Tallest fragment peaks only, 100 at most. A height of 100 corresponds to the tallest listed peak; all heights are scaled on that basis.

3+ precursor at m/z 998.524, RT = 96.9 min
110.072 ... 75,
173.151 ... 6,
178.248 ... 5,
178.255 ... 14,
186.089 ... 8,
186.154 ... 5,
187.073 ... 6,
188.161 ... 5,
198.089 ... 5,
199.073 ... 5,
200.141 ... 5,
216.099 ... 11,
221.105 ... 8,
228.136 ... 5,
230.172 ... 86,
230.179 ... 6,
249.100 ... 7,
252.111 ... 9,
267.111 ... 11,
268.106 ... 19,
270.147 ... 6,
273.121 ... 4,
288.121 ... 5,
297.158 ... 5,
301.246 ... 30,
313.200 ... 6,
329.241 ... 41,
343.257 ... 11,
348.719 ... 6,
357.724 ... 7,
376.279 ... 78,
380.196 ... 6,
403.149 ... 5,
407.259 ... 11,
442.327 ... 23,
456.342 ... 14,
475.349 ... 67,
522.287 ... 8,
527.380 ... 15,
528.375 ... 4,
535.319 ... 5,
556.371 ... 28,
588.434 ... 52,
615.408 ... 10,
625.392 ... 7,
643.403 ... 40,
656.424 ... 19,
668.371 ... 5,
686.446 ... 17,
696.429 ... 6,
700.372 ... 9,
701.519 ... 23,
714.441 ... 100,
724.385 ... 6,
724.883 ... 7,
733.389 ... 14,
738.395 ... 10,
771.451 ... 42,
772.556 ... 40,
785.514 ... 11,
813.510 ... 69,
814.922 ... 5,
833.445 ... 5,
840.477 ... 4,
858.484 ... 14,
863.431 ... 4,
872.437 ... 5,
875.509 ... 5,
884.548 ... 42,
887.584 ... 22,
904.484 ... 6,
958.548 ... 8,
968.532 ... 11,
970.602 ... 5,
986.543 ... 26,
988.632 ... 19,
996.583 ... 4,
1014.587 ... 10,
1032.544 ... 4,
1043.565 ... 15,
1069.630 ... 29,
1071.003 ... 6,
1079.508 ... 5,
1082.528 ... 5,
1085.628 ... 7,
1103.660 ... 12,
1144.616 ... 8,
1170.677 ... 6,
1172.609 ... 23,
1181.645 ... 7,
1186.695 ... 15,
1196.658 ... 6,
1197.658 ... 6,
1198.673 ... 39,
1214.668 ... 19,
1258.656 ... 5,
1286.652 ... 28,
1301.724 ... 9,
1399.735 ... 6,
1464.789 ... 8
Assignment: (tmt)-VLNSAVANAEH(ox)NYDM(ox)DTDALIVK(tmt)
ID confidence: tentative
Other candidates: none
Neutral mass: 2992.550 Da
Peak identities:
- 110.072: immonium H
- 186.089: internal AN
- 187.073: internal DA
- 200.141: internal LN-CO
- 228.136: internal LN
- 230.172: tag ion
- 268.106: internal H(ox)N
- 273.121: internal NSA
- 288.121: internal TDA
- 301.246: a1
- 329.241: b1
- 376.279: y1
- 403.149: internal DTDA
- 442.327: b2
- 475.349: y2
- 528.375: a3
- 556.371: b3
- 588.434: y3
- 615.408: a4
- 625.392: b4-H2O
- 643.403: b4
- 686.446: a5
- 696.429: b5-H2O
- 701.519: y4
- 714.441: b5
- 724.385: b12-H2O++
- 724.883: b12-NH3++
- 733.389: b12++
- 772.556: y5
- 785.514: a6
- 813.510: b6
- 814.922: b13++
- 863.431: b14-H2O++
- 872.437: b14++
- 884.548: b7
- 887.584: y6
- 988.632: y7
- 1069.630: b9
- 1103.660: y8
- 1170.677: a10
- 1181.645: b10-NH3
- 1186.695: y9-CH4SO
- 1198.673: b10
- 1301.724: y10-CH4SO
- 1464.789: y11-CH4SO

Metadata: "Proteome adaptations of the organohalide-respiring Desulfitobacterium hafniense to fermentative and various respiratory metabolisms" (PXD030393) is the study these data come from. The material is from Desulfitobacterium hafniense DCB-2. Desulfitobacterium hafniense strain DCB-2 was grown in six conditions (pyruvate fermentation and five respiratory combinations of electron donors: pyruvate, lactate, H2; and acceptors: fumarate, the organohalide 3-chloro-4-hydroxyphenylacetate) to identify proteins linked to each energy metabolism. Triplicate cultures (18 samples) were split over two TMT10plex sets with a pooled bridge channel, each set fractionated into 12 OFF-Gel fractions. Recorded for this sample: strain: DCB-2; material: cells; extract: OFF-Gel peptide fraction; fraction: 01. The proteins had been digested by trypsin. The instrument was Orbitrap Fusion Lumos, and the fragmentation method was HCD.